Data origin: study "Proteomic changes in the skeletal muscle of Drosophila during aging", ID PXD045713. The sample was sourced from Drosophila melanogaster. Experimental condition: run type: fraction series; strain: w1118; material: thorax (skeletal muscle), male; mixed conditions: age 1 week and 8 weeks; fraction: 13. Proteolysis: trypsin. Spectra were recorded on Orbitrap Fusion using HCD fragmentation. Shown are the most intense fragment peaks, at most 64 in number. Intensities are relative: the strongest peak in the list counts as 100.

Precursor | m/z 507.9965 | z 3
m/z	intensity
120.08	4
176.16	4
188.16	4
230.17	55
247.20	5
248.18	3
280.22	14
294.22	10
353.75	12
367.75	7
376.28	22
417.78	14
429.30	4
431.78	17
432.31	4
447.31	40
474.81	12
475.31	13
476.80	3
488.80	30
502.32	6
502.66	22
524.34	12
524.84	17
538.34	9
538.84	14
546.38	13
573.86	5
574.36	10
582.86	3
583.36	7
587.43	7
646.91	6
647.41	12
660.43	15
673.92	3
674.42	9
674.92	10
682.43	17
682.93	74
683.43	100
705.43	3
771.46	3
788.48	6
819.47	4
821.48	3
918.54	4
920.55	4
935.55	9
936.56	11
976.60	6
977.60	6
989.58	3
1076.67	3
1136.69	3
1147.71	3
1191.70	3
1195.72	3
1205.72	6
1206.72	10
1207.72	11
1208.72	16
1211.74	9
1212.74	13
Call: [TMT6plex]-K[TMT6plex]FQNVAK[TMT6plex] (confidence 99%)
Chemical formula: C62[13C]12H123N14[15N]3O16 | Theoretical neutral mass: 1520.9647 Da | Intensity explained: 36% | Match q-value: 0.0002 | Protein's organism: Drosophila melanogaster | Neutral mass: 1520.968 Da | Order not shown by the fragments: none
Peaks accounted for:
* 376.28 = y1
* 447.31 = y2
* 546.38 = y3
* 660.43 = y4
* 788.48 = y5
* 935.55 = y6
* 587.43 = b1
* 294.22 = b1²⁺
* 367.75 = b2²⁺
* 431.78 = b3²⁺
* 976.60 = b4
* 488.80 = b4²⁺
* 538.34 = b5²⁺
* 573.86 = b6²⁺
* 429.30 = y2-H2O
* 771.46 = y5-NH3
* 502.32 = precursor-NH3³⁺
* 120.08 = immonium F
* 230.17 = tag ion
* 936.56 = y6+i
* 977.60 = b4+i